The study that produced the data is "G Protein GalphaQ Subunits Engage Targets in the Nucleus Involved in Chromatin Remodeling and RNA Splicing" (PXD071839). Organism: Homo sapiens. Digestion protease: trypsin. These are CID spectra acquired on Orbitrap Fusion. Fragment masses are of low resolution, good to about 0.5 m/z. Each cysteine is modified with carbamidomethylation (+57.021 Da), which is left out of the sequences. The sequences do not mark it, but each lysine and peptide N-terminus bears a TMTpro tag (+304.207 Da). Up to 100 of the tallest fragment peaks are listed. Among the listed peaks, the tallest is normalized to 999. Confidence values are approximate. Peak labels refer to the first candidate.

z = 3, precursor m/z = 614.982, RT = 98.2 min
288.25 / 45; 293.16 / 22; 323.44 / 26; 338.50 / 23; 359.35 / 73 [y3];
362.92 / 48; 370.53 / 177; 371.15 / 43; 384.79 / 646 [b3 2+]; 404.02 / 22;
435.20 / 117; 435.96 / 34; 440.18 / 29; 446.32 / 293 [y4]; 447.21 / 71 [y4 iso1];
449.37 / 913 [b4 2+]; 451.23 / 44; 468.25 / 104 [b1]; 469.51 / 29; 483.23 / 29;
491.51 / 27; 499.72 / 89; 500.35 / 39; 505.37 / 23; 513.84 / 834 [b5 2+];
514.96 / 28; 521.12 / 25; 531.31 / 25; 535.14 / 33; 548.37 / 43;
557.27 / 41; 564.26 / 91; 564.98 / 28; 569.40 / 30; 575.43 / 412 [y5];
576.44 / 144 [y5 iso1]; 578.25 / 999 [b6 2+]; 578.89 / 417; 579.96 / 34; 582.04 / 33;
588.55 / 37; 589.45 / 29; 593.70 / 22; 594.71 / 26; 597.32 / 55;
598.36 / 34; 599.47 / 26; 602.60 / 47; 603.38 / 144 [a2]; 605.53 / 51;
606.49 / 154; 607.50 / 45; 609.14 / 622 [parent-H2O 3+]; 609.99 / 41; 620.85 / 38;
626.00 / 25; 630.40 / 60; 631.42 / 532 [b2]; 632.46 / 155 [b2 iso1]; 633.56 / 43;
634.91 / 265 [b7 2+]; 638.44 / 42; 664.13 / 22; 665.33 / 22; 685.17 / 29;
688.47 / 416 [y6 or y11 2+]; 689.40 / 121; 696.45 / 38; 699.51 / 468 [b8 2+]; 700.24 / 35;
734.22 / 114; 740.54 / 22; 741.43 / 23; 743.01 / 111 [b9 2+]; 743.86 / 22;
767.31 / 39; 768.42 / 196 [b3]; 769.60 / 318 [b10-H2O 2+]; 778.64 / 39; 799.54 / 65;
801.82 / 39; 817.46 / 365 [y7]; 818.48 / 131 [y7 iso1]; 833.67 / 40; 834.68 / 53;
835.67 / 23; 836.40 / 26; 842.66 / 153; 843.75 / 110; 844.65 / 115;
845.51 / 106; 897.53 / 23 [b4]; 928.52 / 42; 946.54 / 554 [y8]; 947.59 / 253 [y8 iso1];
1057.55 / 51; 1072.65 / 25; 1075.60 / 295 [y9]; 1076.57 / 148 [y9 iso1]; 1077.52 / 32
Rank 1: YYHEEELESALR - 99%
Modifications: only the fixed ones; Formula: C76[13C]7H124N18[15N]2O27; Cleavages seen: 9 of 11; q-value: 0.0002; Protein: Carboxypeptidase D (CPD, O75976); Species: Homo sapiens